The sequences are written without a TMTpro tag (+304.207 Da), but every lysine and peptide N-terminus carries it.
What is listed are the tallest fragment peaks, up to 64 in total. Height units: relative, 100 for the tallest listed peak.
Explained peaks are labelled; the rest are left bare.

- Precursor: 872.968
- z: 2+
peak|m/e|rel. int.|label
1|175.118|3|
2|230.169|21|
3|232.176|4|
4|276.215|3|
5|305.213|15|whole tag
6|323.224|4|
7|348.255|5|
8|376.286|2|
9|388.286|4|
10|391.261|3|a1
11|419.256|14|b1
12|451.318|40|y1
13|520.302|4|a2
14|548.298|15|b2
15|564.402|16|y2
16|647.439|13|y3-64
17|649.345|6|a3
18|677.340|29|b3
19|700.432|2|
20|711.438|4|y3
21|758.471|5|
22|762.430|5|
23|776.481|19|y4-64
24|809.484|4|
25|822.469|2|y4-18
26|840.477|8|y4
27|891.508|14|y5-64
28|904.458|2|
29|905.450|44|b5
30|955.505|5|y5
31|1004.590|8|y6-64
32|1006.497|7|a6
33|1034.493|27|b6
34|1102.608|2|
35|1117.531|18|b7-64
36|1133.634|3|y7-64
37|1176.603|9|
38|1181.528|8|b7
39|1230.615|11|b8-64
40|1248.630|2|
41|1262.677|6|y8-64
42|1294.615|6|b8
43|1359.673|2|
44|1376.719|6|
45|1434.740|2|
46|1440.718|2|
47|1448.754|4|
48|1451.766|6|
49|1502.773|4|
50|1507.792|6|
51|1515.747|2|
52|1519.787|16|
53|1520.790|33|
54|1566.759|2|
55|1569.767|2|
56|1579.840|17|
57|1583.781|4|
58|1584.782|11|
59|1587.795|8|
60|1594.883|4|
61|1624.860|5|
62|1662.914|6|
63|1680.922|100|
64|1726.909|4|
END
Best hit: NEEIDEM[Oxidation]IK (firm)
Modified residues: oxidation on M7
Chemical formula: C62[13C]14H127N13[15N]4O26S
Monoisotopic mass: 1743.9210 Da
Intensity explained: 52%
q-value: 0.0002
Protein match: Myosin regulatory light chain 2, ventricular/cardiac muscle isoform (Myl2, P51667)
Location: 63-71
Neutral mass: 1743.921 Da
Stretches of unproven order: none

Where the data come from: In terms of species, the sample is from Mus musculus. Recorded for this sample: strain: C57BL/6J; genotype: wild type; mixed in run: ages 6, 15, 24 and 30 months. The protease here was trypsin. Instrument for these spectra: Orbitrap Fusion Lumos.